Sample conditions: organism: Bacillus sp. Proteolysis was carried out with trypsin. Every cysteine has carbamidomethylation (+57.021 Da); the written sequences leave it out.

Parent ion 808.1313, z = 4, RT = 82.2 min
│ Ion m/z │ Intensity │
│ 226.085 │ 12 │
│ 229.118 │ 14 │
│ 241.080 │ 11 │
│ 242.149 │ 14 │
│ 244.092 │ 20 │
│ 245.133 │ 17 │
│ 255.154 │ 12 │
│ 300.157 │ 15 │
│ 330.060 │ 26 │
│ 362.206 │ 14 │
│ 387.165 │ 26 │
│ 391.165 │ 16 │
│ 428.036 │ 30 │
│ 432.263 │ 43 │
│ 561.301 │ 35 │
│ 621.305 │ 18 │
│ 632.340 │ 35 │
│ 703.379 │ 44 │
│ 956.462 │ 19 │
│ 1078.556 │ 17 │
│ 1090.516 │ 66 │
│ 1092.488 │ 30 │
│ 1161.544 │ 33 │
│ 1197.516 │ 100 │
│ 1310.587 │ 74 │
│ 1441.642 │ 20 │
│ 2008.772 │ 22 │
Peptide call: AFNEDPDTHAVIMIGEIGGTAEEEAAEWVK
Probability: 0.90
Modified residues: none | Precursor error: +1.2 ppm | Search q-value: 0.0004 | Measured neutral mass: 3228.496 Da | Order not fixed by the main ion series: A1-V11, I14-T20, W28-K30
Fragment ions: 226.085 is int NE-18, 244.092 is int NE, 245.133 is int IM, 300.157 is int IGE, 387.165 is int AEW, 432.263 is y3, 561.301 is y4, 632.340 is y5, 703.379 is y6, 1090.516 is y9, 1161.544 is y10, 1197.516 is b11, 1310.587 is b12, 1441.642 is b13